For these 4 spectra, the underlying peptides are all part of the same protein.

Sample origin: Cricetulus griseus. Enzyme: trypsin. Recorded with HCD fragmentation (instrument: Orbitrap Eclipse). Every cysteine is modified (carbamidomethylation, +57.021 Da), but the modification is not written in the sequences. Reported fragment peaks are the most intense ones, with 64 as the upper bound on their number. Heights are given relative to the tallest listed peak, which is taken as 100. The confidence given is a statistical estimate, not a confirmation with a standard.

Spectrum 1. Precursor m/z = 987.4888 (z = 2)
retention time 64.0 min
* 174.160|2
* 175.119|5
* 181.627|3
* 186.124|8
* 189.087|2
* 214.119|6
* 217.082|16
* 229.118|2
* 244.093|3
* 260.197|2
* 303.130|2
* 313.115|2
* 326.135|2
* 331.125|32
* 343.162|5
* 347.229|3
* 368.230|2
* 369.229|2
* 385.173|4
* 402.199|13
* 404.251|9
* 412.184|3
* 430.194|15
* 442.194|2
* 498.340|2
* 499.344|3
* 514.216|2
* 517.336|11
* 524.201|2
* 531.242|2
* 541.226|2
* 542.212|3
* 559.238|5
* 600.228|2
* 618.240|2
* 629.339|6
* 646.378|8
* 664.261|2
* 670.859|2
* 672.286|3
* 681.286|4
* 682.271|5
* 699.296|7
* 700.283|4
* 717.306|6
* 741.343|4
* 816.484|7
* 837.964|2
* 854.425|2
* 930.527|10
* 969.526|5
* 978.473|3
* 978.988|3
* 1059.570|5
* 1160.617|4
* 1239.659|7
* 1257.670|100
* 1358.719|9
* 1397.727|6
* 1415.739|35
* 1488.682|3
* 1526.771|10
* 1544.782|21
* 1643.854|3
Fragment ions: 186.12 = int. NV-CO, 189.09 = a2+, 214.12 = int. NV, 217.08 = b2+, 229.12 = int. VE, 244.09 = int. EN, 260.20 = y2+, 303.13 = a3+, 313.12 = b3-H2O+, 331.13 = b3+, 343.16 = int. ENV, 347.23 = y3+, 385.17 = int. EGTP, 402.20 = a4+, 404.25 = y4+, 412.18 = b4-H2O+, 430.19 = b4+, 442.19 = int. PTEN, 517.34 = y5+, 531.24 = a5+, 541.23 = b5-H2O+, 542.21 = b5-NH3+, 559.24 = b5+, 629.34 = y12++, 646.38 = y6+, 670.86 = y13-H2O++, 699.30 = b7-H2O+, 700.28 = b7-NH3+, 717.31 = b7+, 816.48 = y8+, 930.53 = y9+, 1059.57 = y10+, 1160.62 = y11+, 1239.66 = y12-H2O+, 1257.67 = y12+, 1358.72 = y13+, 1397.73 = y14-H2O+, 1415.74 = y14+, 1526.77 = y15-H2O+, 1544.78 = y15+, 1643.85 = y16+
Candidate sequences:
#1 SENVEGTPTENGLELGSLK 0.99

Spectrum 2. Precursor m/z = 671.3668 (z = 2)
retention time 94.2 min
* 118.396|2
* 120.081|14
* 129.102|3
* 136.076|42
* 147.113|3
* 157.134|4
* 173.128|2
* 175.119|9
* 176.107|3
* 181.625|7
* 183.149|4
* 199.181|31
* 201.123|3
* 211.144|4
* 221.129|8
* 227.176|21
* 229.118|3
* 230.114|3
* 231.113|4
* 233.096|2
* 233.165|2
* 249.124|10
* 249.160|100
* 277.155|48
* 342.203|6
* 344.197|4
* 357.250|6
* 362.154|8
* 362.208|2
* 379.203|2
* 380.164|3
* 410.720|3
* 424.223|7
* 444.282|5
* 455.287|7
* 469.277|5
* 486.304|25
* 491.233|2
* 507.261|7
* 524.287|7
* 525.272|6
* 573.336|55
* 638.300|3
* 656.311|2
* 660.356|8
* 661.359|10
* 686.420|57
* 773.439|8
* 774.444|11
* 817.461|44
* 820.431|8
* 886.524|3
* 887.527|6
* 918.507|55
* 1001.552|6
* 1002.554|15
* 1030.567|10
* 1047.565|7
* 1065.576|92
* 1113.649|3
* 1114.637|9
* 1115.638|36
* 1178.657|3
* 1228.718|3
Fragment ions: 120.08 = immonium F, 136.08 = immonium Y, 173.13 = int. LS-CO, 175.12 = y1+, 183.15 = int. PL-CO, 201.12 = int. LS, 211.14 = int. PL, 221.13 = int. FT-CO, 231.11 = int. FT-H2O, 233.10 = int. TM, 249.12 = int. FT, 249.16 = a2+, 277.16 = b2+, 344.20 = int. IFT-H2O, 362.15 = int. FTM-H2O, 362.21 = int. IFT, 380.16 = int. FTM, 424.22 = b3+, 469.28 = y4-NH3+, 486.30 = y4+, 507.26 = b4-H2O+, 524.29 = y9-H2O++, 525.27 = b4+, 573.34 = y5+, 638.30 = b5-H2O+, 656.31 = b5+, 686.42 = y6+, 817.46 = y7+, 918.51 = y8+, 1047.57 = y9-H2O+, 1065.58 = y9+, 1178.66 = y10+
Candidate sequences:
#1 YIFTMLSPLTR 0.99
Likely interfering peptide: IILDLISESPIK, 2+, precursor 670.91. Ions: 147.11 = y1+, 227.18 = b2+, 357.25 = y3+, 444.28 = y4+, 455.29 = b4+, 660.36 = y6+, 773.44 = y7+, 886.52 = y8+, 1001.55 = y9+, 1114.64 = y10+

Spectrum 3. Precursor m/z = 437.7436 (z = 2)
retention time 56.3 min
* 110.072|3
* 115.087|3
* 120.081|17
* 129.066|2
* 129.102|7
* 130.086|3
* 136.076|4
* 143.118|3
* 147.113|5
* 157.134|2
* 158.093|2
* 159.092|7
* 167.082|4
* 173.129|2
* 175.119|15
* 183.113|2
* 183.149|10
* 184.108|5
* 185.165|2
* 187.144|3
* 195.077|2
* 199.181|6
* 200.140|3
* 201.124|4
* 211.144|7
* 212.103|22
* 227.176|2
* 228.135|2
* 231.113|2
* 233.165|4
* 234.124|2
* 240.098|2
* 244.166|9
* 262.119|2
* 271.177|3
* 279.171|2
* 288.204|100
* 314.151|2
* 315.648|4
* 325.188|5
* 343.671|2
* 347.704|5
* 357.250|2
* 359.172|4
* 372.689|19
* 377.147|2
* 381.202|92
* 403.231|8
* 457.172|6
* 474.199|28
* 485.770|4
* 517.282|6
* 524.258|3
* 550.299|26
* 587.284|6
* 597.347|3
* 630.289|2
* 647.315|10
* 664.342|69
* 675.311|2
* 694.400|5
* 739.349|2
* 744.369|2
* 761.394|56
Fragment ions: 120.08 = immonium F, 158.09 = y1-NH3+, 175.12 = y1+, 183.15 = a2+, 184.11 = int. PN-CO, 211.14 = b2+, 212.10 = int. PN, 234.12 = int. NF-CO, 262.12 = int. NF, 271.18 = y2-NH3+, 288.20 = y2+, 325.19 = b3+, 359.17 = int. PNF, 372.69 = y6-NH3++, 377.15 = int. NFD, 381.20 = y6++, 403.23 = y3+, 474.20 = int. PNFD, 550.30 = y4+, 587.28 = b5+, 647.32 = y5-NH3+, 664.34 = y5+, 744.37 = y6-NH3+, 761.39 = y6+
Candidate sequences:
#1 IPNFDIR 0.99

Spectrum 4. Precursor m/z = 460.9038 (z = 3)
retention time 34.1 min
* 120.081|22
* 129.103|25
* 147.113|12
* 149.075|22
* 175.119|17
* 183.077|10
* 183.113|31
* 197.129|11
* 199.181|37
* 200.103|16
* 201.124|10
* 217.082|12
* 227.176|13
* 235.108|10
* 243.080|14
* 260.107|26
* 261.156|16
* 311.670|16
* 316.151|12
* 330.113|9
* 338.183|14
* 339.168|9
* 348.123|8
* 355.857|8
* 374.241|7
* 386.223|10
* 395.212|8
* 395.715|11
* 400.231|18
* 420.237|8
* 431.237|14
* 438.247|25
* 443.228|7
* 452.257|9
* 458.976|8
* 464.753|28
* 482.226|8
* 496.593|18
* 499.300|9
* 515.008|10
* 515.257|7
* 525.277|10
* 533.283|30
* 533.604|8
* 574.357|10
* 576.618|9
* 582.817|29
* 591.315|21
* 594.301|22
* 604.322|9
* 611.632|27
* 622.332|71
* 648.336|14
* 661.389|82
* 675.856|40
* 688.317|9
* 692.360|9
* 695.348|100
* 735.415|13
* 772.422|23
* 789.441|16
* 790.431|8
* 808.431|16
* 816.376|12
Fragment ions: 129.10 = y1-H2O+, 147.11 = y1+, 183.08 = b2-NH3+, 200.10 = b2+, 311.67 = y6++, 420.24 = y4-H2O+, 438.25 = y4+, 525.28 = y5+, 604.32 = y6-H2O+, 622.33 = y6+, 735.42 = y7+
Candidate sequences:
#1 AQMSEVLPSPHGK 0.99
Likely interfering peptide: LLTYNAAR, 2+, precursor 461.26. Ions: 175.12 = y1+, 227.18 = b2+, 431.24 = y4+, 594.30 = y5+, 695.35 = y6+, 808.43 = y7+

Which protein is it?
DNA topoisomerase 2-alpha (TOP2A, P41515).